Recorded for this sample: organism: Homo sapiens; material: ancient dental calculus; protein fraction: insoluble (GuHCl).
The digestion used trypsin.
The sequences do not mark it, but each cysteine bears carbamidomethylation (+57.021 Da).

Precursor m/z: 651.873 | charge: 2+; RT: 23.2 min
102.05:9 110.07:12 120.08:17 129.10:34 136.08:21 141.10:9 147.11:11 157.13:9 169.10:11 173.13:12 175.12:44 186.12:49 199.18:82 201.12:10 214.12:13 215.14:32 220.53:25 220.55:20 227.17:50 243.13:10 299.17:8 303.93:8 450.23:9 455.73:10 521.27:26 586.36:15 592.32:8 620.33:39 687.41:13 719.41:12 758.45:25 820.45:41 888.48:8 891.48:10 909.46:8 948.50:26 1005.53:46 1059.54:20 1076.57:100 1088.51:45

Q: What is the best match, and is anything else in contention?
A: LLAGGATVVATSSR, 0.99

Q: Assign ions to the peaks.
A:
y1	175.12
y4	450.23
y5	521.27
y6	620.33
y7	719.41
y8	820.45
y9	891.48
y10	948.50
y11	1005.53
y12	1076.57
b2	227.17
y12-17	1059.54
a2	199.18
internal-TV-28	173.13
internal-TV	201.12
internal-LAGG	299.17

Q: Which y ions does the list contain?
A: y1, y4, y5, y6, y7, y8, y9, y10, y11 and y12.

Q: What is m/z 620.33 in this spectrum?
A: m/z: 620.33 | Ion: y6 | Description: the last 6 residues (VATSSR), charge 1+

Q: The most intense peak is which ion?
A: Ion y12 is the peak at m/z 1076.57: the last 12 residues (AGGATVVATSSR), charge 1+.

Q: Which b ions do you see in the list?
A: b2.